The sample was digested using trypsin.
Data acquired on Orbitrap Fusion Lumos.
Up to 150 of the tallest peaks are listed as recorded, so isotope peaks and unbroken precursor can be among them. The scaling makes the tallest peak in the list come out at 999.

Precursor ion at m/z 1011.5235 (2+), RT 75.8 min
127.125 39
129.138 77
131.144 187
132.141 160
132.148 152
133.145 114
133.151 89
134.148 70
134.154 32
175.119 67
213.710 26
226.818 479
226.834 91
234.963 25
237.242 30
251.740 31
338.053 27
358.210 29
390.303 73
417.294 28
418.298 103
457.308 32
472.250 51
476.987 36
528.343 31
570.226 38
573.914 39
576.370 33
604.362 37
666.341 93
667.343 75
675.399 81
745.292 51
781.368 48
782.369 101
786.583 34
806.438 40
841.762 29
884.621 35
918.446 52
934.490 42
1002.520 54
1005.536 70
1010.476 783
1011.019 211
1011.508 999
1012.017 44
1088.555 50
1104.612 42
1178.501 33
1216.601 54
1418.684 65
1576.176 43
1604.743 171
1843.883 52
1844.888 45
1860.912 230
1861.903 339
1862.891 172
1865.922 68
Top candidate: [TMTpro]-LGEAMQAVQFGNPAER, secure
Modifications: a TMTpro tag on the N-terminus; Monoisotopic mass: 2021.0325 Da; Intensity explained: 32%; Bond coverage: 9 of 15; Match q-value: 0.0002; Observed mass: 2021.032 Da
What each peak is: reporter at 127.125; reporter at 129.138; reporter at 131.144; reporter at 132.141; reporter at 132.148; reporter at 133.145; reporter at 133.151; reporter at 134.148; reporter at 134.154; y1 at 175.119; a1 at 390.303; b1 at 418.298; b2-H2O at 457.308; y4 at 472.250; a3 at 576.370; b3 at 604.362; b4 at 675.399; b5 at 806.438; y8 at 918.446; b6 at 934.490; prec-H2O²⁺ at 1002.520; b7 at 1005.536; y10 at 1088.555; b8 at 1104.612; y11 at 1216.601; y13 at 1418.684; y15 at 1604.743